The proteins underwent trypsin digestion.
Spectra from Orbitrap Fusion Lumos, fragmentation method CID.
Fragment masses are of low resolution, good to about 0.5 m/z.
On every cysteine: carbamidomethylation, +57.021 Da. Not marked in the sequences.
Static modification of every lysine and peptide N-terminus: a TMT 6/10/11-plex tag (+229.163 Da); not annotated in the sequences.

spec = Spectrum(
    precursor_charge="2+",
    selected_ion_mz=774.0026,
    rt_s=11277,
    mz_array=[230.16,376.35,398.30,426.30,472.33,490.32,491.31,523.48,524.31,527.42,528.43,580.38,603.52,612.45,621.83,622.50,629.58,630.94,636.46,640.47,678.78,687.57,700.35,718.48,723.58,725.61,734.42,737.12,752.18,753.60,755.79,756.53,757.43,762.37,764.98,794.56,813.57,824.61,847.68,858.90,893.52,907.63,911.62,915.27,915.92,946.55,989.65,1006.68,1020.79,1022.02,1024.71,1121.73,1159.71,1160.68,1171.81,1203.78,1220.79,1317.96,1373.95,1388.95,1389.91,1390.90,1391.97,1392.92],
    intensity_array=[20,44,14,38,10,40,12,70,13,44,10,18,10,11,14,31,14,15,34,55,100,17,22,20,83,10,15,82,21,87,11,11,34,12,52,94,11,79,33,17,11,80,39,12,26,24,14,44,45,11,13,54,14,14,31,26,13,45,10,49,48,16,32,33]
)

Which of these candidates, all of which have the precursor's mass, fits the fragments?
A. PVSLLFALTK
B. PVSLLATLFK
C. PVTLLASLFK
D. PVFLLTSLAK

Best fit: C
Matches (b and y ions) = 5 for A, 10 for B, 17 for C and 5 for D.

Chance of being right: 99%
Fragment annotation:
m/z 376.35: y1 +K
m/z 523.48: y2 +F
m/z 636.46: y3 +L
m/z 723.58: y4 +S
m/z 794.56: y5 +A
m/z 907.63: y6 +L
m/z 1020.79: y7 +L
m/z 1121.73: y8 +T
m/z 1220.79: y9 +V
m/z 426.30: b2 +PV
m/z 527.42: b3 +T
m/z 640.47: b4 +L
m/z 753.60: b5 +L
m/z 824.61: b6 +A
m/z 911.62: b7 +S
m/z 1024.71: b8 +L
m/z 1171.81: b9 +F
m/z 1203.78: y9-NH3
m/z 622.50: b4-H2O
m/z 1006.68: b8-H2O
m/z 612.45: a4
m/z 725.61: a5
m/z 764.98: precursor-H2O++
m/z 524.31: y2 13C
m/z 528.43: b3 13C